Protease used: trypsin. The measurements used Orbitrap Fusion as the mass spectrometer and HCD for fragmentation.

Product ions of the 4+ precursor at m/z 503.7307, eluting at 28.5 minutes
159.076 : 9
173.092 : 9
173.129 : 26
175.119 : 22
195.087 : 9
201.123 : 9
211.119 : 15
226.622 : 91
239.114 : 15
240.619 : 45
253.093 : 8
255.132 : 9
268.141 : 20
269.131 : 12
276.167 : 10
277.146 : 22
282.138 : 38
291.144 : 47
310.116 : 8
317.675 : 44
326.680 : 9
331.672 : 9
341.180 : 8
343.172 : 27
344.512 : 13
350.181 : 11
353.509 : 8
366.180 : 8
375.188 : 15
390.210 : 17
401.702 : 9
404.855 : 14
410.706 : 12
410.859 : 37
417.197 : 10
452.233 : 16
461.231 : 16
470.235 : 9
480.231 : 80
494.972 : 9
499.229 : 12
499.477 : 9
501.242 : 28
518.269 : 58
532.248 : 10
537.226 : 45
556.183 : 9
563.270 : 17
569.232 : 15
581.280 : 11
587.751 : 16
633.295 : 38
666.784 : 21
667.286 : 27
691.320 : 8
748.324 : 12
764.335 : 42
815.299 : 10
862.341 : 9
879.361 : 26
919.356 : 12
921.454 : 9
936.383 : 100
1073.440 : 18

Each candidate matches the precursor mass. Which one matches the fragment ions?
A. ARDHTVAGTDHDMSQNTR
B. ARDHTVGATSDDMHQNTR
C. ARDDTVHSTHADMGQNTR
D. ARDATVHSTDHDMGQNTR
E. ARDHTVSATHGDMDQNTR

Best fit: E
Matched b and y fragment ions: 10 for A, 10 for B, 5 for C, 9 for D and 18 for E.

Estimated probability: 0.99
Annotated peaks: 175.119 = y(1) +R, 276.167 = y(2) +T, 390.210 = y(3) +N, 518.269 = y(4) +Q, 633.295 = y(5) +D, 764.335 = y(6) +M, 879.361 = y(7) +D, 936.383 = y(8) +G, 1073.440 = y(9) +H, 537.226 = y(9) 2+, 587.751 = y(10) 2+ +T, 666.784 = y(12) 2+ +SA, 343.172 = b(3) +ARD, 480.231 = b(4) +H, 240.619 = b(4) 2+, 581.280 = b(5) +T, 291.144 = b(5) 2+, 470.235 = b(9) 2+, 501.242 = y(4)-NH3, 862.341 = y(7)-NH3, 919.356 = y(8)-NH3, 211.119 = b(2)-NH3, 563.270 = b(5)-H2O, 282.138 = b(5)-H2O 2+, 331.672 = b(6)-H2O 2+, 375.188 = b(7)-H2O 2+, 410.706 = b(8)-H2O 2+, 921.454 = b(9)-H2O, 461.231 = b(9)-H2O 2+, 452.233 = a(4), 499.229 = precursor-H2O 4+, 499.477 = precursor-NH3 4+, 159.076 = SA internal, 173.092 = AT internal, 173.129 = TV-CO internal, 195.087 = HG internal, 201.123 = TV internal, 239.114 = HT internal, 253.093 = DH internal, 310.116 = HGD internal, 667.286 = y(12) 2+ 13C